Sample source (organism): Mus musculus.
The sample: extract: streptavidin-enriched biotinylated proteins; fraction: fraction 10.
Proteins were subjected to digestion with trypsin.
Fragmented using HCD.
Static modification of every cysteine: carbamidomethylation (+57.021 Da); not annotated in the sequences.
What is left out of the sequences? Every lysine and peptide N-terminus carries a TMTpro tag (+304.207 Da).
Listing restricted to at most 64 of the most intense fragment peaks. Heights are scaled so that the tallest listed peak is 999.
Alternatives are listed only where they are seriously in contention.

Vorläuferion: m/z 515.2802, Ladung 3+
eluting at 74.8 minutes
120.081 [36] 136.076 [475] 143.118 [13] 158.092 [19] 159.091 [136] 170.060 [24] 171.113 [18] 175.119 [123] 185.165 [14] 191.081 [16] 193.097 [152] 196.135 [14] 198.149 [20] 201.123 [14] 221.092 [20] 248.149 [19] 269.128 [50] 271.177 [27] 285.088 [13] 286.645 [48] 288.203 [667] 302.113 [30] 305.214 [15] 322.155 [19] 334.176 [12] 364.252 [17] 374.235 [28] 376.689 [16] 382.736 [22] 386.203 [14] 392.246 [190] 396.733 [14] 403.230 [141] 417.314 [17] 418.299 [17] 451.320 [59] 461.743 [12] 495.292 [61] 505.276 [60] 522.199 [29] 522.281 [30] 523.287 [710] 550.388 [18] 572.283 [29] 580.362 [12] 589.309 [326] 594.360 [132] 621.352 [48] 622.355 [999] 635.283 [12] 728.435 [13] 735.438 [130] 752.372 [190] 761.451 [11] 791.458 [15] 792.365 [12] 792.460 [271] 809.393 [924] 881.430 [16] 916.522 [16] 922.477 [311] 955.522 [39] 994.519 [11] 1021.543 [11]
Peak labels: {"175.119": "y1", "288.203": "y2", "403.230": "y3", "589.309": "y4", "752.372": "y5", "376.689": "y5^2", "809.393": "y6", "922.477": "y7", "461.743": "y7^2", "1021.543": "y8", "392.246": "b1", "523.287": "b2", "622.355": "b3", "735.438": "b4", "792.460": "b5", "955.522": "b6", "158.092": "y1-NH3", "271.177": "y2-NH3", "386.203": "y3-NH3", "572.283": "y4-NH3", "286.645": "y4-NH3^2", "792.365": "y6-NH3", "505.276": "b2-H2O", "364.252": "a1", "495.292": "a2", "594.360": "a3", "143.118": "int LG-CO", "171.113": "int LG", "193.097": "int GY-CO", "221.092": "int GY", "302.113": "int WD", "334.176": "int LGY", "522.199": "int GYWD", "136.076": "immonium Y", "159.091": "immonium W", "305.214": "tag ion"}
Proposed sequence: SMVLGYWDIR (99%)
Monoisotopic mass: 1542.8189 Da
Precursor mass error: -0.1 ppm
Explained intensity: 91%
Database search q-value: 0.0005
From protein: Glutathione S-transferase Mu 5 (Gstm5, P48774)
Protein positions: 5-14
Protein's organism: Mus musculus
Precursor neutral mass: 1542.819 Da
Residues whose order the peaks leave open: none